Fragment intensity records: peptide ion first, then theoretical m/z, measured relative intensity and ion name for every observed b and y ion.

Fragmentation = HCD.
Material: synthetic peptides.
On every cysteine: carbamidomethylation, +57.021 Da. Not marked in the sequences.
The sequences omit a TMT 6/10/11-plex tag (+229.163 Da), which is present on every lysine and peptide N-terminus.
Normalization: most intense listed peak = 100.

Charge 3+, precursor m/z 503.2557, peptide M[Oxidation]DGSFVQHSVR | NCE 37
'175.119' '35' [y1]
'249.643' '26' [y4²⁺]
'274.187' '9' [y2]
'313.672' '3' [y5²⁺]
'361.219' '54' [y3]
'363.206' '8' [y6²⁺]
'377.206' '5' [b1]
'436.741' '3' [y7²⁺]
'480.257' '7' [y8²⁺]
'492.233' '12' [b2]
'498.278' '100' [y4]
'508.767' '3' [y9²⁺]
'549.254' '12' [b3]
'566.281' '4' [y10²⁺]
'574.274' '3' [b8²⁺]
'617.790' '1' [b9²⁺]
'626.337' '91' [y5]
'636.286' '60' [b4]
'725.405' '30' [y6]
'783.354' '50' [b5]
'872.474' '6' [y7]
'882.423' '12' [b6]
'959.506' '2' [y8]
'1010.481' '4' [b7]
'1131.554' '2' [y10]

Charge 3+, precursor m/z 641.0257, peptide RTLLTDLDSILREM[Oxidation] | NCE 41
'166.053' '6' [y1]
'193.639' '3' [b1²⁺]
'244.163' '9' [b2²⁺]
'300.705' '6' [b3²⁺]
'357.247' '7' [b4²⁺]
'386.271' '4' [b1]
'407.771' '8' [b5²⁺]
'451.197' '2' [y3]
'465.285' '100' [b6²⁺]
'521.827' '6' [b7²⁺]
'564.281' '6' [y4]
'579.340' '43' [b8²⁺]
'622.856' '21' [b9²⁺]
'679.398' '7' [b10²⁺]
'713.487' '3' [b4]
'735.940' '3' [b11²⁺]
'764.397' '9' [y6]
'879.424' '4' [y7]
'1157.673' '4' [b8]

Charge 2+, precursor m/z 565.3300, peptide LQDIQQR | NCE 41
'175.119' '49' [y1]
'303.178' '5' [y2]
'343.254' '16' [b1]
'431.236' '6' [y3]
'471.313' '14' [b2]
'544.320' '53' [y4]
'586.340' '100' [b3]
'659.347' '6' [y5]
'699.424' '21' [b4]
'787.406' '11' [y6]
'827.482' '12' [b5]

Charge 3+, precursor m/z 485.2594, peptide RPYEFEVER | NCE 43
'175.119' '100' [y1]
'193.639' '9' [b1²⁺]
'242.166' '1' [b2²⁺]
'304.162' '16' [y2]
'323.697' '5' [b3²⁺]
'386.271' '8' [b1]
'388.219' '41' [b4²⁺]
'403.230' '36' [y3]
'461.753' '22' [b5²⁺]
'526.274' '57' [b6²⁺]
'532.273' '29' [y4]
'534.753' '2' [y8²⁺]
'575.808' '5' [b7²⁺]
'640.330' '4' [b8²⁺]
'646.387' '1' [b3]
'679.341' '31' [y5]
'775.430' '6' [b4]
'808.384' '10' [y6]
'922.498' '2' [b5]
'971.447' '5' [y7]
'1051.541' '7' [b6]
'1068.500' '10' [y8]